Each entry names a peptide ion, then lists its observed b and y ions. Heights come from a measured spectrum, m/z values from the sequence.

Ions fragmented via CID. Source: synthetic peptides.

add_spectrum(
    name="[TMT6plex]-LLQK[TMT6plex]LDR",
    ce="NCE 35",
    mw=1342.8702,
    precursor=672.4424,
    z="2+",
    mzs=[343.254, 403.230, 444.777, 456.338, 471.331, 501.319, 527.873, 584.397, 585.387, 760.488, 888.546, 941.655, 1001.630, 1054.739, 1169.766],
    intensities=[9.00, 1.00, 2.00, 5.00, 2.00, 1.00, 3.00, 6.00, 100.00, 4.00, 5.00, 3.00, 12.00, 3.00, 89.01],
    ion=["b1", "y3", "y5²⁺", "b2", "b4²⁺", "y6²⁺", "b5²⁺", "b3", "b6²⁺", "y4", "y5", "b4", "y6", "b5", "b6"]
)

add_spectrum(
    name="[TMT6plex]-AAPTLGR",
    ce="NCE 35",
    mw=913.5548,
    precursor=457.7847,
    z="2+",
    mzs=[175.119, 223.640, 232.140, 272.166, 301.207, 307.685, 345.224, 372.244, 446.272, 469.297, 543.325, 570.345, 614.362, 683.429, 740.450],
    intensities=[70.02, 2.00, 6.00, 24.00, 58.01, 5.00, 28.00, 87.99, 38.99, 4.00, 100.00, 93.02, 79.98, 89.99, 93.02],
    ion=["y1", "y4²⁺", "y2", "y5²⁺", "b1", "y6²⁺", "y3", "b2", "y4", "b3", "y5", "b4", "y6", "b5", "b6"]
)

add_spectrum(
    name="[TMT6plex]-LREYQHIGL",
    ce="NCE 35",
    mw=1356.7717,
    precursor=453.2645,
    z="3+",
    mzs=[132.102, 189.123, 250.181, 302.207, 314.703, 396.234, 439.266, 460.264, 528.793, 585.335, 613.846, 919.520],
    intensities=[1.00, 11.00, 1.00, 10.00, 2.00, 3.00, 2.00, 24.00, 100.00, 36.01, 18.99, 5.00],
    ion=["y1", "y2", "b2²⁺", "y3", "b3²⁺", "b4²⁺", "y4", "b5²⁺", "b6²⁺", "b7²⁺", "b8²⁺", "b5"]
)

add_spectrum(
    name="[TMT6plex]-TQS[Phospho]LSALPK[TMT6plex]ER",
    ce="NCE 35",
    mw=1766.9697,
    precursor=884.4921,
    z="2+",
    mzs=[304.162, 331.218, 459.276, 571.858, 661.419, 719.387, 739.359, 758.472, 797.436, 826.391, 871.556, 897.428, 942.593, 1010.512, 1029.625, 1142.709, 1309.708, 1464.823, 1593.865],
    intensities=[1.00, 3.00, 6.00, 1.00, 2.00, 1.00, 3.00, 60.99, 4.00, 100.00, 12.00, 2.00, 12.00, 25.00, 16.00, 21.00, 3.00, 1.00, 4.00],
    ion=["y2", "b1", "b2", "y8²⁺", "y3", "y10²⁺", "b4", "y4", "b10²⁺", "b5", "y5", "b6", "y6", "b7", "y7", "y8", "y9", "b9", "b10"]
)

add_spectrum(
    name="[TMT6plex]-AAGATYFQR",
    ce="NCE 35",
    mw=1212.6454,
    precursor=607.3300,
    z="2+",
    mzs=[175.119, 301.207, 303.178, 357.682, 372.244, 393.201, 421.711, 429.266, 450.246, 457.230, 500.303, 601.351, 613.309, 714.357, 764.414, 785.394, 842.416, 911.482, 913.453, 1039.541],
    intensities=[10.00, 50.98, 10.00, 2.00, 32.01, 4.00, 3.00, 14.00, 10.00, 7.00, 52.98, 36.01, 8.00, 18.01, 100.00, 13.00, 54.98, 72.02, 98.00, 77.98],
    ion=["y1", "b1", "y2", "y5²⁺", "b2", "y6²⁺", "y7²⁺", "b3", "y3", "y8²⁺", "b4", "b5", "y4", "y5", "b6", "y6", "y7", "b7", "y8", "b8"]
)

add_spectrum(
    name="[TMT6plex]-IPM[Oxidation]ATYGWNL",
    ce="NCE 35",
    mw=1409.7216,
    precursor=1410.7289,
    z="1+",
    mzs=[587.342, 652.309, 658.380, 753.357, 759.427, 824.394, 922.491, 979.512, 1068.482, 1165.591, 1279.634],
    intensities=[2.00, 3.00, 5.00, 1.00, 13.00, 4.00, 14.00, 8.00, 100.00, 30.00, 33.01],
    ion=["b3", "y5", "b4", "y6", "b5", "y7", "b6", "b7", "y9", "b8", "b9"]
)

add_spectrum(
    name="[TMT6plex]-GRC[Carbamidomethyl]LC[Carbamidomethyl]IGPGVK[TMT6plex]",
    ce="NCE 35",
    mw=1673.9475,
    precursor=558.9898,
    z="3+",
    mzs=[222.150, 302.165, 315.213, 343.724, 358.707, 376.276, 400.266, 438.723, 443.293, 475.344, 480.281, 495.265, 523.775, 532.366, 572.302, 600.813, 603.323, 629.418, 650.347, 686.440, 694.889, 716.407, 799.524, 876.438, 959.555, 989.522, 1046.544, 1072.639],
    intensities=[3.00, 5.00, 24.00, 9.00, 10.00, 66.99, 2.00, 33.01, 4.00, 21.00, 2.00, 37.01, 100.00, 48.00, 7.00, 29.00, 2.00, 71.00, 27.00, 72.02, 2.00, 3.00, 11.00, 3.00, 4.00, 9.00, 9.00, 3.00],
    ion=["b2²⁺", "b3²⁺", "y4²⁺", "y5²⁺", "b4²⁺", "y1", "y6²⁺", "b5²⁺", "b2", "y2", "y7²⁺", "b6²⁺", "b7²⁺", "y3", "b8²⁺", "b9²⁺", "b3", "y4", "b10²⁺", "y5", "y10²⁺", "b4", "y6", "b5", "y7", "b6", "b7", "y8"]
)

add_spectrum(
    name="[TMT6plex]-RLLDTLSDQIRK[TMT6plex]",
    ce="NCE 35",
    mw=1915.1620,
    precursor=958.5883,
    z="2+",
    mzs=[376.276, 386.271, 499.355, 532.377, 595.359, 612.439, 636.361, 645.461, 709.414, 727.466, 770.954, 773.519, 828.514, 888.546, 941.598, 975.578, 1028.630, 1088.662, 1143.657, 1189.710, 1271.716, 1304.737, 1384.800, 1417.821, 1530.905, 1540.901],
    intensities=[12.00, 5.00, 2.00, 1.00, 3.00, 5.00, 1.00, 2.00, 1.00, 100.00, 14.00, 66.02, 2.00, 3.00, 29.00, 2.00, 1.00, 3.00, 58.01, 89.99, 1.00, 4.00, 2.00, 2.00, 5.00, 6.00],
    ion=["y1", "b1", "b2", "y2", "y8²⁺", "b3", "b9²⁺", "y3", "y10²⁺", "b4", "b11²⁺", "y4", "b5", "y5", "b6", "y6", "b7", "y7", "b8", "y8", "b9", "y9", "b10", "y10", "y11", "b11"]
)

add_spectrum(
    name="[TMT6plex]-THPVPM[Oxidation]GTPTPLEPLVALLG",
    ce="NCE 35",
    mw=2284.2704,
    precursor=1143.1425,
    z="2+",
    mzs=[468.277, 664.398, 682.450, 761.451, 802.421, 907.490, 908.486, 924.576, 957.024, 965.508, 992.542, 1021.629, 1049.084, 1066.555, 1105.626, 1122.677, 1219.730, 1264.656, 1377.799, 1474.793, 1603.835, 1621.887, 1813.972, 1818.008, 1955.067],
    intensities=[5.00, 15.00, 4.00, 1.00, 20.00, 17.00, 2.00, 2.00, 37.01, 1.00, 95.02, 5.00, 100.00, 6.00, 72.02, 1.00, 3.00, 6.00, 2.00, 5.00, 16.00, 9.00, 1.00, 1.00, 1.00],
    ion=["b2", "b4", "y7", "b5", "b13²⁺", "b15²⁺", "b6", "y9", "b16²⁺", "b7", "b17²⁺", "y10", "b18²⁺", "b8", "b19²⁺", "y11", "y12", "b10", "y14", "b12", "b13", "y16", "b15", "y18", "y19"]
)

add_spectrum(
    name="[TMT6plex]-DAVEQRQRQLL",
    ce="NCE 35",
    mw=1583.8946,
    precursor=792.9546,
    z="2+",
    mzs=[345.197, 416.234, 471.286, 515.303, 528.785, 529.346, 585.341, 606.836, 620.860, 644.345, 657.404, 670.865, 727.407, 772.404, 928.505, 941.564, 1240.712],
    intensities=[5.00, 3.00, 8.00, 4.00, 1.00, 2.00, 6.00, 6.00, 100.00, 13.00, 5.00, 6.00, 20.00, 5.00, 3.00, 11.00, 2.00],
    ion=["b1", "b2", "y7²⁺", "b3", "b7²⁺", "y4", "y9²⁺", "b8²⁺", "y10²⁺", "b4", "y5", "b9²⁺", "b10²⁺", "b5", "b6", "y7", "y10"]
)

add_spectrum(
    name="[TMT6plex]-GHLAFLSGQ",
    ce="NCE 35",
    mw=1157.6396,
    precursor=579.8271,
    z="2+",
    mzs=[204.098, 287.192, 291.130, 304.690, 378.224, 404.214, 424.251, 434.766, 478.282, 506.793, 537.335, 551.282, 608.372, 622.320, 735.404, 755.440, 868.524, 955.556, 1012.578],
    intensities=[9.58, 2.13, 37.23, 26.59, 92.53, 28.74, 13.83, 68.07, 78.71, 56.40, 29.79, 41.48, 69.14, 10.64, 7.45, 70.21, 100.00, 20.21, 26.59],
    ion=["y2", "b1", "y3", "b4²⁺", "b5²⁺", "y4", "b2", "b6²⁺", "b7²⁺", "b8²⁺", "b3", "y5", "b4", "y6", "y7", "b5", "b6", "b7", "b8"]
)

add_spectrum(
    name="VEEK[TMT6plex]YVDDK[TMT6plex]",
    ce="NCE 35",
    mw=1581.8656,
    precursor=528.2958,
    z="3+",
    mzs=[229.118, 353.203, 358.161, 376.276, 434.734, 439.745, 489.279, 491.303, 546.792, 604.306, 606.330, 613.363, 677.885, 705.398, 715.419, 868.461, 878.482],
    intensities=[5.00, 1.00, 9.00, 8.00, 4.00, 32.01, 74.02, 12.00, 7.00, 4.00, 100.00, 4.00, 10.00, 20.00, 13.00, 3.00, 2.00],
    ion=["b2", "y4²⁺", "b3", "y1", "y5²⁺", "b5²⁺", "b6²⁺", "y2", "b7²⁺", "b8²⁺", "y3", "y6²⁺", "y7²⁺", "y4", "b4", "y5", "b5"]
)

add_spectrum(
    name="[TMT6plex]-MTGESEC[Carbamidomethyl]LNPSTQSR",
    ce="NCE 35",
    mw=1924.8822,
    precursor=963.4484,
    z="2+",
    mzs=[361.211, 390.210, 462.258, 491.257, 519.280, 578.289, 639.791, 648.322, 675.342, 735.354, 789.385, 864.397, 902.469, 1024.428, 1062.500, 1137.512, 1191.542, 1251.555, 1278.574, 1407.617, 1435.640, 1464.638, 1536.687, 1565.686, 1751.778],
    intensities=[14.89, 2.13, 14.89, 6.38, 10.64, 8.51, 4.25, 40.43, 87.26, 17.02, 36.18, 36.18, 19.15, 23.40, 42.55, 27.66, 12.77, 100.00, 46.80, 6.38, 6.38, 23.40, 4.25, 34.03, 4.25],
    ion=["b1", "y3", "b2", "y4", "b3", "y5", "y11²⁺", "b4", "y6", "b5", "y7", "b6", "y8", "b7", "y9", "b8", "y10", "b9", "y11", "y12", "b11", "y13", "b12", "y14", "b14"]
)